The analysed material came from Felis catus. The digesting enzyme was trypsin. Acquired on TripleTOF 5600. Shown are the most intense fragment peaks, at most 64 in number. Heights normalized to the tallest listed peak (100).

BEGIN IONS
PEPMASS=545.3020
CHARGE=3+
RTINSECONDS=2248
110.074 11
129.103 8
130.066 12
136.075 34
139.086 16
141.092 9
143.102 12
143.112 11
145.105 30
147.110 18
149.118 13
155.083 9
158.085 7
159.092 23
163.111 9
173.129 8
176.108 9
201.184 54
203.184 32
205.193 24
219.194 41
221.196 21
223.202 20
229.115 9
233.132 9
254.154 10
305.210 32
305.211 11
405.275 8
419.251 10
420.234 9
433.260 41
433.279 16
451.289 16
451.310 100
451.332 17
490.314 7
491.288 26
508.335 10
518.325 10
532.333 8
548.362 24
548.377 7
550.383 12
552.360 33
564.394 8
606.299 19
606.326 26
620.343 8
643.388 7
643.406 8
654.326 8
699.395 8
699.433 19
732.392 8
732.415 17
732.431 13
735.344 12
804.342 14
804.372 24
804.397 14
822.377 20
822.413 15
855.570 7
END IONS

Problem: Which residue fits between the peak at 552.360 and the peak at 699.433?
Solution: The spacing comes out at 147.073. That corresponds to phenylalanine (F), residue mass 147.068.

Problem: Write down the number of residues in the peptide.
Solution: The peptide has 8 residues.

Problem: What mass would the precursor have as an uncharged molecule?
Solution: 1632.884 Da. Working: subtract the proton mass 1.00728 from the m/z, then multiply by 3.

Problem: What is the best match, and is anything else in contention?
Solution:
* [iTRAQ8plex]-WDESIFTK[iTRAQ8plex], probability 98%

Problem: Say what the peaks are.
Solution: W immonium = 159.092, intact tag = 305.210, y1 = 451.310, b1 = 491.288, y2 = 552.360, b2 = 606.326, y3 = 699.433, b3 = 735.344, b4-H2O = 804.372, b4 = 822.377

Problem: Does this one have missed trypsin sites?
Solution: None were missed.

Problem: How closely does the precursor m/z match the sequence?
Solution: The error is -8.0 ppm relative to the theoretical m/z of 545.3064.

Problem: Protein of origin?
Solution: Tetraspanin (TSPAN14, A0ABI7ZBE1), residues 250 to 257.